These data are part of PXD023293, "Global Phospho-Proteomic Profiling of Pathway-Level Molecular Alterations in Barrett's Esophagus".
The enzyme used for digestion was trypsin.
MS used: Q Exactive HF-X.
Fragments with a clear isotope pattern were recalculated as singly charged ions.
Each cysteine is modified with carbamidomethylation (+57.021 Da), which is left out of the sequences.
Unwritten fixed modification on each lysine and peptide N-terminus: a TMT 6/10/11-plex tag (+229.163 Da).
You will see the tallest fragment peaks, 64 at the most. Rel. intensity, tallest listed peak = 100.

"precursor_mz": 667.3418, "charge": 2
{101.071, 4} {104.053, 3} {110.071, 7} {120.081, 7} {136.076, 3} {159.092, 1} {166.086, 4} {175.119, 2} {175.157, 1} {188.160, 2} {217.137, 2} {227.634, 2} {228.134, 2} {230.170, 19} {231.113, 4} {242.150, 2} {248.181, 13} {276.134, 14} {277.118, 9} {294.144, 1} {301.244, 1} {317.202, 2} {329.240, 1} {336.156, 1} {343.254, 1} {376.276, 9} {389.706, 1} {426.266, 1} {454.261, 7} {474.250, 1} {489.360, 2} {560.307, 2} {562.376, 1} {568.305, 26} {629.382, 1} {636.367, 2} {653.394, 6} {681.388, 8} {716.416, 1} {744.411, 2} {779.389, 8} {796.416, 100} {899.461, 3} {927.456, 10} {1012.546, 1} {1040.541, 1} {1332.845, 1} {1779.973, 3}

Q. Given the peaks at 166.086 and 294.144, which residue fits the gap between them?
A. Gap 128.058: glutamine (Q), residue mass 128.059.

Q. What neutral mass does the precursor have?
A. 1332.669 Da, the result of (m/z minus 1.00728) times 2.

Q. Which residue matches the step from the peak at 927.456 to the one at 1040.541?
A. The separation is 113.085, consistent with leucine or isoleucine (L/I) at residue mass 113.084.

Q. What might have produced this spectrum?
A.
* SHNLDMIQF, 99%

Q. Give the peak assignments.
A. 101.071 [immonium Q]; 104.053 [immonium M]; 110.071 [immonium H]; 120.081 [immonium F]; 166.086 [y1]; 228.134 [int. NL]; 230.170 [cleaved tag]; 242.150 [int. IQ]; 276.134 [y2-H2O]; 277.118 [y2-NH3]; 294.144 [y2]; 317.202 [b1]; 389.706 [b5-H2O(2+)]; 426.266 [a2]; 454.261 [b2]; 568.305 [b3]; 653.394 [a4]; 681.388 [b4]; 779.389 [b5-NH3]; 796.416 [b5]; 899.461 [a6]; 927.456 [b6]; 1012.546 [a7]; 1040.541 [b7]

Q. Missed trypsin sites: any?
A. None present.

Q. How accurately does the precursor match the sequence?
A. The calculated m/z equals 667.3422; accordingly, the error equals -0.6 ppm.

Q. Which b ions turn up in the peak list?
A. b1, b2, b3, b4, b5, b6 and b7.

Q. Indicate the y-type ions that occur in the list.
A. y1 and y2.